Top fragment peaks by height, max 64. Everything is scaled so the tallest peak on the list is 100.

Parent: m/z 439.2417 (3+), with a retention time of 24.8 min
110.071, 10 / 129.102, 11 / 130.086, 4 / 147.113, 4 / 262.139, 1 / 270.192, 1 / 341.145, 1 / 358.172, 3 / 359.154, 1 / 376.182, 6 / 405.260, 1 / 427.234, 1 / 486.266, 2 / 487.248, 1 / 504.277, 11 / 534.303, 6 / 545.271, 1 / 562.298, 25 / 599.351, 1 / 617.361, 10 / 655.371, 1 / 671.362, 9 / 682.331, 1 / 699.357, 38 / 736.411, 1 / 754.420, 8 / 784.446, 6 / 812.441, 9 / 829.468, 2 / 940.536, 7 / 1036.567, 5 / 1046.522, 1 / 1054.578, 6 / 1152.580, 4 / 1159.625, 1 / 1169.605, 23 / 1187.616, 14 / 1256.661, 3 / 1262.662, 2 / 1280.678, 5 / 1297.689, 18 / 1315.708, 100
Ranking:
* RLYEHIKNDK (0.99)
Formula: C58H94N18O17; Theoretical neutral mass: 1314.7044 Da; Precursor mass error: -0.9 ppm; Matched intensity: 87%; Cleavages seen: 7 of 9; Protein match: E3 ubiquitin-protein ligase MARCHF6 (MARCHF6, O60337); Residues: 872-881; Measured neutral mass: 1314.703 Da
Peak labels: 110.07 Imm-H, 129.10 y1-H2O, 130.09 y1-NH3, 147.11 y1, 262.14 y2, 270.19 b2, 358.17 y3-H2O, 359.15 y3-NH3, 376.18 y3, 405.26 a3, 486.27 y4-H2O, 487.25 y4-NH3, 504.28 y4, 534.30 a4, 545.27 b4-NH3, 562.30 b4, 599.35 y5-H2O, 617.36 y5, 671.36 a5, 682.33 b5-NH3, 699.36 b5, 736.41 y6-H2O, 754.42 y6, 784.45 a6, 812.44 b6, 940.54 b7, 1036.57 b8-H2O, 1046.52 y8, 1054.58 b8, 1152.58 b9-NH3, 1169.61 b9, 1315.71 p

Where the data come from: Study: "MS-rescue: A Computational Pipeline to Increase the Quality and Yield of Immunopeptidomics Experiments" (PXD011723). The sample was sourced from Homo sapiens. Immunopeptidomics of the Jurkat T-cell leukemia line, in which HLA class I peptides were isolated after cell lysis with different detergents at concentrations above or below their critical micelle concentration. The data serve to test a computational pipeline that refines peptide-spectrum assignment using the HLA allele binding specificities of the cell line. No digest: the peptides were measured without adding a protease. Spectra were acquired on Orbitrap Fusion Lumos.